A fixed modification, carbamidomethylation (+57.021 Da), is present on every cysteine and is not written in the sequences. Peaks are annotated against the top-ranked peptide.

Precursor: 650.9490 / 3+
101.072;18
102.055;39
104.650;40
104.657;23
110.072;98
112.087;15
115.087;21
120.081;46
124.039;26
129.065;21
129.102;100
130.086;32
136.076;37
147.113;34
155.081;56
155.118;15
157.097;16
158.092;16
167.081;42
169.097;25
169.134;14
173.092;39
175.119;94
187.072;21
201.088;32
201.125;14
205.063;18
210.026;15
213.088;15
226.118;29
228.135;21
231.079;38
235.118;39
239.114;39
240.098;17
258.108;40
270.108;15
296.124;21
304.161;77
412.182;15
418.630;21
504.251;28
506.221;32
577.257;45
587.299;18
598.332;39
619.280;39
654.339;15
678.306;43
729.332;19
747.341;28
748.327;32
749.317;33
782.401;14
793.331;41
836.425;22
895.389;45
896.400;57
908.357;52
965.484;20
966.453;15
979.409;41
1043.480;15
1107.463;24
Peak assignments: imm. E (102.055) | imm. H (110.072) | imm. R-NH3 (112.087) | y1-NH3 (158.092) | b2 (169.097) | y1 (175.119) | APG internal (226.118) | PGD internal (270.108) | y2 (304.161) | PGAAD internal (412.182) | b5 (504.251) | y4 (506.221) | y5 (577.257) | y6 (678.306) | b8-H2O (729.332) | b8 (747.341) | y7 (793.331) | y8 (908.357) | y11 (1107.463)
Shortlist:
  APHTPGDAPGAADDTASDER (confidence 99%)
Mods: none
Molecular formula: C78H119N25O34
Monoisotopic mass: 1949.8351 Da
Share of listed intensity explained: 36%
Bond coverage: 11 of 19
Protein match: Undecaprenyl-diphosphatase (uppP, Q7WLL4)
Protein positions: 136-155
Species: Bordetella bronchiseptica
Probable second peptide in the scan: AEGM[Oxidation]FEDNNTR/2 at m/z 650.27, with b2 (201.088) | b3 (258.108) | y5 (619.280) | y6 (748.327) | y7 (895.389)

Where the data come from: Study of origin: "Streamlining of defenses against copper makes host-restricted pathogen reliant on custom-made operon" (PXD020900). Sample species: Bordetella bronchiseptica. Sample details: material: cells; medium: Stainer-Scholte medium. Enzyme used for proteolysis: trypsin. Instrument for these spectra: Q Exactive.